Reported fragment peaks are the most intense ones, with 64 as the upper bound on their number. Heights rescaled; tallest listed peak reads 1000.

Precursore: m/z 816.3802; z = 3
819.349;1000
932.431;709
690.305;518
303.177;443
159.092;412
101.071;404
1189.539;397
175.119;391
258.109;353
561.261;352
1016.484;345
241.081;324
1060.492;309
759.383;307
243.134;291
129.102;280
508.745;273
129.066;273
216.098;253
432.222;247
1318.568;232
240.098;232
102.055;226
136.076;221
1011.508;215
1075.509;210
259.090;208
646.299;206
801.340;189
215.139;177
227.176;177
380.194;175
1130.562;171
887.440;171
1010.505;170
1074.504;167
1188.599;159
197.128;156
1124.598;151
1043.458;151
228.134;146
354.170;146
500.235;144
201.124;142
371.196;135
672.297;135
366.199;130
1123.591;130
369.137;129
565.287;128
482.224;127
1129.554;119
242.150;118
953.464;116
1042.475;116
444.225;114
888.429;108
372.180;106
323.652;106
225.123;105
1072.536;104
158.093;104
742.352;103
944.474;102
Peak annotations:
y1: 175.12
y3: 303.18
y4: 432.22
y5: 561.26
y6: 690.31
y7: 819.35
y8: 932.43
y9: 1060.49
y10: 1189.54
y11: 1318.57
b5: 646.30
b5++: 323.65
b6: 759.38
b6++: 380.19
b7: 887.44
b7++: 444.23
b8: 1016.48
b8++: 508.75
b9++: 565.29
y1-NH3: 158.09
y6-H2O: 672.30
y7-H2O: 801.34
y9-H2O: 1042.48
y9-NH3: 1043.46
b6-NH3: 742.35
b8-NH3++: 500.24
internal GA: 129.07
internal EL-CO: 215.14
internal EL-H2O: 225.12
internal NI: 228.13
internal QE-H2O: 240.10
internal EE-H2O: 241.08
internal IQ: 242.15
internal EL: 243.13
internal QE: 258.11
internal EE: 259.09
Imm-Q: 101.07
Imm-E: 102.06
Candidate sequences:
1. KM(ox)QQNIQELEEQLEEEEGAR (almost certain, 99%)
Chemical formula: C99H163N29O41S; Monoisotopic mass: 2446.1282 Da; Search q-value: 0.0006; Protein's organism: Pteropus alecto; Measured neutral mass: 2446.119 Da

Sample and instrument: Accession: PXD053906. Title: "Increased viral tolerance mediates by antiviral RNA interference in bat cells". Source species: Pteropus alecto. The study asks whether bat cells use antiviral RNA interference and how Dicer and pattern-recognition receptors such as RIG-I engage viral double-stranded RNA. Bat kidney cells (PaKi) were infected with Sindbis virus, and dsRNA-bound proteins were pulled down with the J2 anti-dsRNA antibody or control IgG, in triplicate, for proteomic comparison. The sample: strain: PaKi (bat kidney cell line); material: cell lysate immunoprecipitate; treatment: Sindbis virus (SINV-GFP) infection; dose: MOI 0.5; time: 24 h post infection; extract: IgG control pull-down. Digested with trypsin. MS instrument: Q Exactive HF | fragmentation: HCD.